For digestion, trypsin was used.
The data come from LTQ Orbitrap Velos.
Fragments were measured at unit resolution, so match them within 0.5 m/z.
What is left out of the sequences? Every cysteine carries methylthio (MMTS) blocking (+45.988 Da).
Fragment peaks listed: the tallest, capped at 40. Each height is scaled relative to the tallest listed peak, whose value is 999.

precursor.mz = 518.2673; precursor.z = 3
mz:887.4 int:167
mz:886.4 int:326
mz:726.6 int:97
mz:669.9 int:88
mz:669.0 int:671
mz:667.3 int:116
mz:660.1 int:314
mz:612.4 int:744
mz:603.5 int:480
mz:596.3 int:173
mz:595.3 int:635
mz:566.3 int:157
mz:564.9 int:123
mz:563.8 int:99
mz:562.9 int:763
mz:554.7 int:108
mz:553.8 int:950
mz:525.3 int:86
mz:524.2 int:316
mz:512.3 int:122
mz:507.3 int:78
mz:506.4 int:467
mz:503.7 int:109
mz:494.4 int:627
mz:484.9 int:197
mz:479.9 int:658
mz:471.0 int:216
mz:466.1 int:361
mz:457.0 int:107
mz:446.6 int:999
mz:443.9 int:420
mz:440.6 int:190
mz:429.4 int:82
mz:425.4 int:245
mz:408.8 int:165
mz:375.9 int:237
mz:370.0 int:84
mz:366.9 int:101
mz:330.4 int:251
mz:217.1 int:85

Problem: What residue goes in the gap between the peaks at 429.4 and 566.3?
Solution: Gap of 136.9 observed, consistent with residue mass 137.1 for histidine (H).

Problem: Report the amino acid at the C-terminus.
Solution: R, that is, arginine.

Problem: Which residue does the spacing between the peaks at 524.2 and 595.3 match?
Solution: Difference 71.1, in line with alanine (A) (residue mass 71.0).

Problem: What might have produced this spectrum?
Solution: TDIVHTPGHAVSYR (0.99)

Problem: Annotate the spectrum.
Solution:
- 425.4: y(3)
- 524.2: y(4)
- 595.3: y(5)
- 366.9: y(6)²⁺
- 886.4: y(8)
- 443.9: y(8)²⁺
- 494.4: y(9)²⁺
- 562.9: y(10)²⁺
- 612.4: y(11)²⁺
- 408.8: y(11)³⁺
- 669.0: y(12)²⁺
- 446.6: y(12)³⁺
- 726.6: y(13)²⁺
- 484.9: y(13)³⁺
- 217.1: b(2)
- 429.4: b(4)
- 566.3: b(5)
- 667.3: b(6)
- 479.9: b(9)²⁺
- 564.9: b(11)²⁺
- 471.0: b(9)-H2O²⁺
- 512.3: p-H2O³⁺
- 525.3: y(4) 13C
- 596.3: y(5) 13C
- 887.4: y(8) 13C

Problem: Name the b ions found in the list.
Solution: b2, b4, b5, b6, b9 and b11.

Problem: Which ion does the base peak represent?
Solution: m/z 446.6 represents y(12)³⁺, namely the last 12 residues (IVHTPGHAVSYR), charge 3+.

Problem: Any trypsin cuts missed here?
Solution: No site was missed.